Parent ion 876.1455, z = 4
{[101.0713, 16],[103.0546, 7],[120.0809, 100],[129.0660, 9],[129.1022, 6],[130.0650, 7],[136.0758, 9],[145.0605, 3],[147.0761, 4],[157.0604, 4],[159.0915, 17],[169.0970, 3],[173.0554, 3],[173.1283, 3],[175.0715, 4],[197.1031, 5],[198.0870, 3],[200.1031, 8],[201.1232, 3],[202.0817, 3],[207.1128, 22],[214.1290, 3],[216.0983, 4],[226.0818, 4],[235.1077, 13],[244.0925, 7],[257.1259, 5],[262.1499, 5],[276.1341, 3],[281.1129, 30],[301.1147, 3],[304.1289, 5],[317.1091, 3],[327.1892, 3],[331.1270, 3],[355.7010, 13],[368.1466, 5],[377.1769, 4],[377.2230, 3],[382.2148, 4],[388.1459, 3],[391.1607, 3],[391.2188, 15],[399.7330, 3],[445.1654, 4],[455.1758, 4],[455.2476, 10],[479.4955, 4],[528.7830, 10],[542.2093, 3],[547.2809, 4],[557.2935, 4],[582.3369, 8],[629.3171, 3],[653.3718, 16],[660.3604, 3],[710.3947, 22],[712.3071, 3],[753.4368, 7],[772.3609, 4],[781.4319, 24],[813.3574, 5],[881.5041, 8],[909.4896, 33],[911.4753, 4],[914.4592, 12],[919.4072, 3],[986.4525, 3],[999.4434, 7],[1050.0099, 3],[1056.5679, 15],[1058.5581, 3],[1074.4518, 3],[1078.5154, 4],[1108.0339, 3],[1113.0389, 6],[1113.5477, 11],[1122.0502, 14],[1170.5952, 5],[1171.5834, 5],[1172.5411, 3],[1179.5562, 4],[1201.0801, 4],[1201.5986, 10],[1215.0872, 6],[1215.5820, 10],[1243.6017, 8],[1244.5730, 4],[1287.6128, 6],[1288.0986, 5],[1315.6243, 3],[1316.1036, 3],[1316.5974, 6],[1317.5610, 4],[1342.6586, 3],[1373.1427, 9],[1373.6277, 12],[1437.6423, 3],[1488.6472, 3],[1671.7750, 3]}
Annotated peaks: y2 (281.11); y3 (368.15); y4 (455.18); y5 (542.21); b2 (214.13); b4 (382.21); b6 (582.34); b7 (653.37); b7++ (327.19); b8 (710.39); b8++ (355.70); b9 (781.43); b9++ (391.22); b10 (909.49); b10++ (455.25); b11 (1056.57); b11++ (528.78); b12++ (557.29); b13 (1170.60); b14++ (629.32); b19++ (914.46); b22++ (1050.01); b23++ (1078.52); b24++ (1122.05); b25++ (1215.09); b26++ (1243.60); b28++ (1315.62); b29++ (1373.14); b2-NH3 (197.10); b24-H2O++ (1113.04); b24-NH3++ (1113.55); a9 (753.44); internal AG (129.07); internal GS (145.06); internal SS-CO (147.08); internal SS-H2O (157.06); internal PA (169.10); internal GD (173.06); internal SL-CO (173.13); internal SS (175.07); internal QS-H2O (198.09); internal AQ (200.10); internal SL (201.12); internal GGS (202.08); internal SF-CO (207.11); internal QS (216.10); internal SF (235.11); internal DQ (244.09); internal GAQ (257.13); internal QF (276.13); internal GDQ (301.11); internal GSGD (317.11); internal DQS (331.13); internal SGDQ (388.15); imm Q (101.07); imm F (120.08); imm W (159.09); b25++ iso1 (1215.58)
ID: GRPASLAGAQFGGSGLEDRPSSGSWGSGDQSSSSFD [0.99]
Modifications: none; Chemical formula: C145H217N45O57; Monoisotopic mass: 3500.5465 Da; Precursor mass error: +1.8 ppm; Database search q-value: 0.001; From protein: Transcription factor E2-alpha (TCF3, P15923); Location: 35-70; Neutral mass: 3500.553 Da; Termini: one end was not made by the enzyme; Order not shown by the fragments: G1-R2, P3-A4, S5-L6, G15-R19, P20-S22, S27-G28, Q30-S31, F35-D36

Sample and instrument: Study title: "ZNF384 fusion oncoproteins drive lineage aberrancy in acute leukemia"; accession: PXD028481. Sample species: Homo sapiens. Proteins were digested with trypsin. Instrument used: Q Exactive. Fragmentation used: HCD.